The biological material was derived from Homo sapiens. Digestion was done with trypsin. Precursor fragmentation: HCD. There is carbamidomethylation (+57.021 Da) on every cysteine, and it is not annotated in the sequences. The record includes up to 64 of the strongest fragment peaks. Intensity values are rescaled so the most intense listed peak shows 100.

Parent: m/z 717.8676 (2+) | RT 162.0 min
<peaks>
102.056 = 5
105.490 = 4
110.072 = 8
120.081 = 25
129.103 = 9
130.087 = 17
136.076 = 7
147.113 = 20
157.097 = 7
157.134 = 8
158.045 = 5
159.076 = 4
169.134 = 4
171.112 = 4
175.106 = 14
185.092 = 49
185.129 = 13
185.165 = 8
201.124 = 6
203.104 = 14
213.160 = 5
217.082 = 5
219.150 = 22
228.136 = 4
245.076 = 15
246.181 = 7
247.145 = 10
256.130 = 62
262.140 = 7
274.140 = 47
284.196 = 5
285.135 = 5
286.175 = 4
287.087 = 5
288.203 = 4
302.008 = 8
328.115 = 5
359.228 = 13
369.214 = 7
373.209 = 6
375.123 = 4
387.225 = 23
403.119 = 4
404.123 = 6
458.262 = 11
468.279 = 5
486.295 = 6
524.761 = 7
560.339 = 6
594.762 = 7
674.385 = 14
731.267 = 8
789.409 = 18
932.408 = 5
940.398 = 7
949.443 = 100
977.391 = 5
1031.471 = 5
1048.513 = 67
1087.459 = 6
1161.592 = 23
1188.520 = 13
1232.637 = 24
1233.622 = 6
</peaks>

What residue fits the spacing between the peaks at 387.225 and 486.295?
Between the peaks lies a gap of 99.070, matching valine (V), for which the residue mass is 99.068.

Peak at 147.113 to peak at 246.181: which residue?
That is a gap of 99.068, so it matches valine (V) (residue mass 99.068).

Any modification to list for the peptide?
No, there is none to report.

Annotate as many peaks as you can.
y1-H2O 129.10
y1-NH3 130.09
y1 147.11
internal-AL-CO 157.13
internal-GL 171.11
a2 175.11
b2-H2O 185.09
internal-AL 185.13
internal-LV-CO 185.17
b2 203.10
internal-LV 213.16
y2 246.18
b3-H2O 256.13
b3 274.14
internal-ALV 284.20
internal-TAL 286.18
a4 359.23
b4-H2O 369.21
b4 387.23
b5-H2O 468.28
b5 486.30
y10 2+ 524.76
y6 560.34
y7 674.39
y8 789.41
b9 932.41
y9 949.44
y10-NH3 1031.47
y10 1048.51
y11 1161.59
y12 1232.64

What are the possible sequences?
1. TTALVCDNGSGLVK, confident

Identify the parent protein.
Actin, alpha skeletal muscle (ACTA1, P68133), residues 7 to 20 (other genes whose proteins hold it: 1).

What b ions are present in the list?
b2, b3, b4, b5 and b9.

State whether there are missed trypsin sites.
Missed sites: 0.

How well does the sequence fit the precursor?
The m/z calculates to 717.8665, so the error is +1.5 ppm.